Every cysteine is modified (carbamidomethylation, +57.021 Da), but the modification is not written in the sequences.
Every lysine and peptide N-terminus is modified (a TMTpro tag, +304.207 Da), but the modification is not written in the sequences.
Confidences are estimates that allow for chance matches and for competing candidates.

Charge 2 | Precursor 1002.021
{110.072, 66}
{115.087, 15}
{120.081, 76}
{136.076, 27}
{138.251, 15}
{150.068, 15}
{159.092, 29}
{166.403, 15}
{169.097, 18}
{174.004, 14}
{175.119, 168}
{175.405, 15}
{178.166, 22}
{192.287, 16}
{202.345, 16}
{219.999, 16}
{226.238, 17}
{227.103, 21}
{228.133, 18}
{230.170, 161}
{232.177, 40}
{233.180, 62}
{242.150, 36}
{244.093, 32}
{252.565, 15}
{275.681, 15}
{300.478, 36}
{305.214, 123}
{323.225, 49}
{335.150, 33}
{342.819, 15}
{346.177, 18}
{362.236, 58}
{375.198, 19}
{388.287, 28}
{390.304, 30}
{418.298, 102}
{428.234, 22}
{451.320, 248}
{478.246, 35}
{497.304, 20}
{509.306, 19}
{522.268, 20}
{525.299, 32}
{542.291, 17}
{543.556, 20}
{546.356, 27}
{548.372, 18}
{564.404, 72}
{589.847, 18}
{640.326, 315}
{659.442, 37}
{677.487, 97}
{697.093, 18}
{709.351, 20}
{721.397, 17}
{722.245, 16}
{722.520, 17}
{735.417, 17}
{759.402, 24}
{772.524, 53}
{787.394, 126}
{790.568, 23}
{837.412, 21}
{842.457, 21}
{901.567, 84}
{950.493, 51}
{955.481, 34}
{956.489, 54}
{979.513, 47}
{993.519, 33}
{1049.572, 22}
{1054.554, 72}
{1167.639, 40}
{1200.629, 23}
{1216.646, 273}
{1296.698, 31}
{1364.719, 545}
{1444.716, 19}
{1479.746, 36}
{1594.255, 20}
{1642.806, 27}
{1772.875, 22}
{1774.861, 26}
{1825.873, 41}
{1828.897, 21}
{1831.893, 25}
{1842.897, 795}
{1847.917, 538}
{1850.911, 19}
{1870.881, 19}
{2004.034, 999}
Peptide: GYDFPAVLQWFAER
P(correct): 0.99
Lower-ranked matches: none found
Modified residues: only the fixed ones | Molecular formula: C90[13C]7H136N20[15N]2O24 | Intensity explained: 22% | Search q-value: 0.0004 | Observed mass: 2002.027 Da
Assignments: imm. F (120.081), imm. Y (136.076), imm. W (159.092), y1 (175.119), intact tag (305.214), b1 (362.236), y3 (375.198), a2 (497.304), PAVLQ internal (509.306), y4 (522.268), b2 (525.299), b3 (640.326), a4 (759.402), b4 (787.394), b6 (955.481), b7 (1054.554), b8 (1167.639), y10 (1216.646)

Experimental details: Sample from Python bivittatus. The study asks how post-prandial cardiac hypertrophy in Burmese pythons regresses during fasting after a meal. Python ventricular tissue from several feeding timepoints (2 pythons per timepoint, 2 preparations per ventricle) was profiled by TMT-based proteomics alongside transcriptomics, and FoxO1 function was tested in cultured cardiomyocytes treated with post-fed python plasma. Conditions of this sample: material: heart ventricle tissue; mixed: pooled feeding timepoints (TMT multiplex). The protein sample was treated with trypsin for digestion. Analysis was carried out on Q Exactive HF-X. Fragment peaks have been charge-reduced to 1+ wherever their charge could be determined.